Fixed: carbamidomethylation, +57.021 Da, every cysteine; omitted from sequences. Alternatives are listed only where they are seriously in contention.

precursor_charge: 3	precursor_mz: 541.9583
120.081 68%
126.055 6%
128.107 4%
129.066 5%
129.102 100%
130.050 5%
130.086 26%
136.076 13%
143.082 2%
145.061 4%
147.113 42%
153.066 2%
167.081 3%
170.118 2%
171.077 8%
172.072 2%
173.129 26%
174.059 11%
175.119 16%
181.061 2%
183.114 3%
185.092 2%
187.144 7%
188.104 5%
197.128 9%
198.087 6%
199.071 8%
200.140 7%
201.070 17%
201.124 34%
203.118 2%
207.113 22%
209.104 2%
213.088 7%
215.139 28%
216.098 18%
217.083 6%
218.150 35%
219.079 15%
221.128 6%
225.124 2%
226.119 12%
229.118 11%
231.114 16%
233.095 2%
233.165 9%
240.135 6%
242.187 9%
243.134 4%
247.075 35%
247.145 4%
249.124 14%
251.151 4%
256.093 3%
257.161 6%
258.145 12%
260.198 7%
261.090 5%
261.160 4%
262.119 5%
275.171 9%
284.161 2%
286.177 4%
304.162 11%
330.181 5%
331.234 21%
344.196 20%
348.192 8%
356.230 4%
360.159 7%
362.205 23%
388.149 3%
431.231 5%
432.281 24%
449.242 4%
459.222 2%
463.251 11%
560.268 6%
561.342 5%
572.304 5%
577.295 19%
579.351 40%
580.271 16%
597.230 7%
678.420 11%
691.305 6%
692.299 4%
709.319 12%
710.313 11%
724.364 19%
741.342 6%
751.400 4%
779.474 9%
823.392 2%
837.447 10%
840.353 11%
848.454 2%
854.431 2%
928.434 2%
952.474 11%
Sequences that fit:
- LKNTDGSETVFTLAK [99%]
Chemical formula: C71H118N18O25
Precursor mass error: +0.9 ppm
Explained intensity: 45%
Bonds covered: 10 of 14
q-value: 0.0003
Residues the ladder does not order: L1-K2, T4-D5, G6-E8
Ions assigned: [(147.113, "y1"), (218.150, "y2"), (331.234, "y3"), (432.281, "y4"), (579.351, "y5"), (678.420, "y6"), (779.474, "y7"), (242.187, "b2"), (356.230, "b3"), (572.304, "b5"), (129.102, "y1-18"), (130.086, "y1-17"), (200.140, "y2-18"), (201.124, "y2-17"), (561.342, "y5-18"), (928.434, "b9-18"), (286.177, "int TLA"), (330.181, "int TVF-18"), (344.196, "int KNT"), (348.192, "int TVF"), (362.205, "int FTL"), (388.149, "int NTDG"), (449.242, "int TVFT"), (459.222, "int KNTD"), (120.081, "Imm-F")]

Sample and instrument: The sample comes from Treponema denticola ATCC 35405. The protease used was trypsin. Mass spectrometer Q Exactive, fragmentation HCD.